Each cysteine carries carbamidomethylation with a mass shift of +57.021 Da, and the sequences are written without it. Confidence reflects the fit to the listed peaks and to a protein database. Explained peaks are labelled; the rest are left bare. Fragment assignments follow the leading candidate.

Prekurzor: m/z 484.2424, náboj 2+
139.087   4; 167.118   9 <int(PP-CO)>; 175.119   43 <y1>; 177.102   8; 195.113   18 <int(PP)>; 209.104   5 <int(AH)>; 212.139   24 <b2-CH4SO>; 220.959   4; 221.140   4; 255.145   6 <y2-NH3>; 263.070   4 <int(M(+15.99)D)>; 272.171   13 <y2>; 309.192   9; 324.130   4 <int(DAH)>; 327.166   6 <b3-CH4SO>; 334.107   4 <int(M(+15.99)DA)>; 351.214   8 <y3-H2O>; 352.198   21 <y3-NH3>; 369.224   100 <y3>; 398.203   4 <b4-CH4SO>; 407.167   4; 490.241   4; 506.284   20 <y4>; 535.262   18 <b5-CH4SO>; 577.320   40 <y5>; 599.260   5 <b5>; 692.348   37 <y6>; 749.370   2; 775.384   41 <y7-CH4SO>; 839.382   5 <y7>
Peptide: KM(+15.99)DAHPPR - very strong, 99%
Elemental formula: C40H66N14O12S | Calculated mass: 966.4705 Da | Precursor mass error: -0.3 ppm | Intensity explained: 92% | Cleavages seen: 7 of 7 | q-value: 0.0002 | Order not shown by the fragments: none

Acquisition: The material is from Equus caballus. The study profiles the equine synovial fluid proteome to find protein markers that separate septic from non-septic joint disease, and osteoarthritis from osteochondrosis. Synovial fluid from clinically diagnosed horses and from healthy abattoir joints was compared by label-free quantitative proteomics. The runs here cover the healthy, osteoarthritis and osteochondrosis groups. The sample: material: synovial fluid; health: osteochondrosis; extract: ProteoMiner low-abundance protein enrichment, on-bead tryptic digest. Digested with trypsin. What were the spectra measured on? Q Exactive.